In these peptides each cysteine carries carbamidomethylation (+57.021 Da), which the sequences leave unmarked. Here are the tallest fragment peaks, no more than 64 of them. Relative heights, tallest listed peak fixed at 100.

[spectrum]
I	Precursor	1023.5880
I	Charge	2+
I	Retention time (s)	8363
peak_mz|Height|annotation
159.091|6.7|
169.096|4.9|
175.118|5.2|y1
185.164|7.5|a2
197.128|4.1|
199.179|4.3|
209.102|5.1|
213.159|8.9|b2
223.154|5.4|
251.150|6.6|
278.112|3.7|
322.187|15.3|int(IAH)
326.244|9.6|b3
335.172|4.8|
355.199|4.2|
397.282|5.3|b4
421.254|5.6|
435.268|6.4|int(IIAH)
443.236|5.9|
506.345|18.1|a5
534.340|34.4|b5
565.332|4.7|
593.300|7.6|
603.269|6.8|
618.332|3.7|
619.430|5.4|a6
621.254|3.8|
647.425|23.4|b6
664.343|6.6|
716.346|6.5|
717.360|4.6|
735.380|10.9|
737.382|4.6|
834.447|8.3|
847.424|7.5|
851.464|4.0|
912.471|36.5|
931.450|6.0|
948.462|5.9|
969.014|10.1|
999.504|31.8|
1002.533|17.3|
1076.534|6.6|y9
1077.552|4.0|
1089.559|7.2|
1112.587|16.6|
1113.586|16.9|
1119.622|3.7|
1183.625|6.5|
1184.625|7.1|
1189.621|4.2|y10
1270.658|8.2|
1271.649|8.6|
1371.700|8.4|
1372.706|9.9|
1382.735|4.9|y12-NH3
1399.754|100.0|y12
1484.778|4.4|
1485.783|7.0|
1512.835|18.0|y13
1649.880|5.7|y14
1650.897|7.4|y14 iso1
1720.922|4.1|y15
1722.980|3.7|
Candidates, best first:
1) VIIAHLPLLICCLQGLGR (confident)
PTMs: only the fixed ones
Elemental formula: C92H160N26O22S2
Monoisotopic mass: 2045.1642 Da
Organism: Homo sapiens
Measured neutral mass: 2045.161 Da

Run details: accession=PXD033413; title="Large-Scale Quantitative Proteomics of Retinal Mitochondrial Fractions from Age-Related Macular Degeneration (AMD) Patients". Species of origin: Homo sapiens. Sample details: material: retinal pigment epithelium, organelle-enriched fraction; clinical group: early AMD (Minnesota Grading System stage 2). Proteolysis was carried out with trypsin. Spectra from Orbitrap Fusion Lumos.